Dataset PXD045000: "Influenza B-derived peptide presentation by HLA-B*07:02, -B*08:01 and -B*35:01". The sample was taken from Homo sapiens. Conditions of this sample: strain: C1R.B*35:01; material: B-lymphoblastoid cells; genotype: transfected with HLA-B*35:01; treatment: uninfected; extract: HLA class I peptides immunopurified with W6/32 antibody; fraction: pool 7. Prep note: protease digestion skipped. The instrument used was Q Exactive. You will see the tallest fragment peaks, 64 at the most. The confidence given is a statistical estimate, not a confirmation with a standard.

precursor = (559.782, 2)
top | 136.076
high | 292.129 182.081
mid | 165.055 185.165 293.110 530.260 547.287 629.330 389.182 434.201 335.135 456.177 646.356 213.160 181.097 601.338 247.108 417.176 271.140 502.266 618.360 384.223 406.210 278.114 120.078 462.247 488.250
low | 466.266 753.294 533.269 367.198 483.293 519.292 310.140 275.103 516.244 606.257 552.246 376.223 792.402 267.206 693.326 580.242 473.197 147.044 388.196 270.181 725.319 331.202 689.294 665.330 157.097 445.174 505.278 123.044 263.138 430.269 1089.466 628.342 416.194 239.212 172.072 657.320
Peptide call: LVYNGVYQY (confidence 99%)
Calculated mass: 1117.5444 Da; Neutral mass: 1117.549 Da; Stretches of unproven order: L1-V2, N4-G5
Ions assigned: 136.08 immonium Y | 157.10 internal-GV | 172.07 internal-NG | 182.08 y1 | 185.17 a2 | 213.16 b2 | 263.14 internal-VY | 271.14 internal-NGV | 278.11 internal-YN | 292.13 y2-H2O | 293.11 y2-NH3 | 310.14 y2 | 335.14 internal-YNG | 376.22 b3 | 434.20 internal-VYNG | 456.18 y3-NH3 | 519.29 a5 | 530.26 b5-NH3 | 547.29 b5 | 618.36 a6 | 628.34 b6-H2O | 629.33 b6-NH3 | 646.36 b6